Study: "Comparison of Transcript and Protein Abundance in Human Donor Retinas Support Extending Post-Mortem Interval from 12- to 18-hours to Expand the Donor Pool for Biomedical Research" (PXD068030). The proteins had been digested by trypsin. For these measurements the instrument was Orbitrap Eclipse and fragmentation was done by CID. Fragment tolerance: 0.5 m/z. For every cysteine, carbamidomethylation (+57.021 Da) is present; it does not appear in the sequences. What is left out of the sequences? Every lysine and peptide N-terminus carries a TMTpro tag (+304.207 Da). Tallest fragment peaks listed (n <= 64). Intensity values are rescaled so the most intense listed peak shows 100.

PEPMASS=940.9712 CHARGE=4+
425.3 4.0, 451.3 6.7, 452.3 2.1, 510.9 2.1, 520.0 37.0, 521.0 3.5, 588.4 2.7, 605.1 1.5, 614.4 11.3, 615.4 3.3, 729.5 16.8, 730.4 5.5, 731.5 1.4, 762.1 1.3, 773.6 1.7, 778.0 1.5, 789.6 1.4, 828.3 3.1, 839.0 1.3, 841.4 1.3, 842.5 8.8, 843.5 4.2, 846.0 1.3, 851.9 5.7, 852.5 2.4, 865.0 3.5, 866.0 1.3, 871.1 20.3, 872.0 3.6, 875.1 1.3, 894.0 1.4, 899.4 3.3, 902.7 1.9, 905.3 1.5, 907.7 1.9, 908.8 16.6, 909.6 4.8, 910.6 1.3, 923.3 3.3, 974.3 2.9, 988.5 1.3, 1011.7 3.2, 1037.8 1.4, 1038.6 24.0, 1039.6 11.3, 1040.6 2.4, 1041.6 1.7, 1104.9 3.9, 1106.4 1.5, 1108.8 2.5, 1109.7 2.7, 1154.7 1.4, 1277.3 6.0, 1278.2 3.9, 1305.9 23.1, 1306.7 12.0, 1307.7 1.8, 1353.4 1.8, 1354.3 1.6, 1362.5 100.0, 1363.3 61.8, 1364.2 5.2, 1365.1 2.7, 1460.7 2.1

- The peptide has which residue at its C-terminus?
  K, lysine.

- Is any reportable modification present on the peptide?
  No, none to report.

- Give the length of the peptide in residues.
  It contains 27 residues.

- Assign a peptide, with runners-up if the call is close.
  EFTDLMIEMEDQTNDVHEAGIPVLDYK (very high)

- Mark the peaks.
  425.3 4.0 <?>, 451.3 6.7 <y(1)>, 452.3 2.1 <y(1) isotope>, 510.9 2.1 <?>, 520.0 37.0 <y(6)^2>, 521.0 3.5 <?>, 588.4 2.7 <?>, 605.1 1.5 <?>, 614.4 11.3 <y(2)>, 615.4 3.3 <y(2) isotope>, 729.5 16.8 <y(3)>, 730.4 5.5 <y(3) isotope>, 731.5 1.4 <?>, 762.1 1.3 <?>, 773.6 1.7 <?>, 778.0 1.5 <?>, 789.6 1.4 <?>, 828.3 3.1 <?>, 839.0 1.3 <?>, 841.4 1.3 <?>, 842.5 8.8 <y(4)>, 843.5 4.2 <y(4) isotope>, 846.0 1.3 <?>, 851.9 5.7 <?>, 852.5 2.4 <?>, 865.0 3.5 <?>, 866.0 1.3 <?>, 871.1 20.3 <?>, 872.0 3.6 <?>, 875.1 1.3 <?>, 894.0 1.4 <?>, 899.4 3.3 <?>, 902.7 1.9 <?>, 905.3 1.5 <?>, 907.7 1.9 <?>, 908.8 16.6 <?>, 909.6 4.8 <?>, 910.6 1.3 <?>, 923.3 3.3 <?>, 974.3 2.9 <?>, 988.5 1.3 <?>, 1011.7 3.2 <?>, 1037.8 1.4 <?>, 1038.6 24.0 <y(6)>, 1039.6 11.3 <y(6) isotope>, 1040.6 2.4 <?>, 1041.6 1.7 <?>, 1104.9 3.9 <?>, 1106.4 1.5 <?>, 1108.8 2.5 <b(16)^2>, 1109.7 2.7 <y(17)^2>, 1154.7 1.4 <?>, 1277.3 6.0 <b(19)^2>, 1278.2 3.9 <?>, 1305.9 23.1 <b(20)^2>, 1306.7 12.0 <?>, 1307.7 1.8 <?>, 1353.4 1.8 <?>, 1354.3 1.6 <?>, 1362.5 100.0 <b(21)^2>, 1363.3 61.8 <?>, 1364.2 5.2 <?>, 1365.1 2.7 <?>, 1460.7 2.1 <?>

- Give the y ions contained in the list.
  y1, y2, y3, y4, y6 and y17.

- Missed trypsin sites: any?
  No missed sites.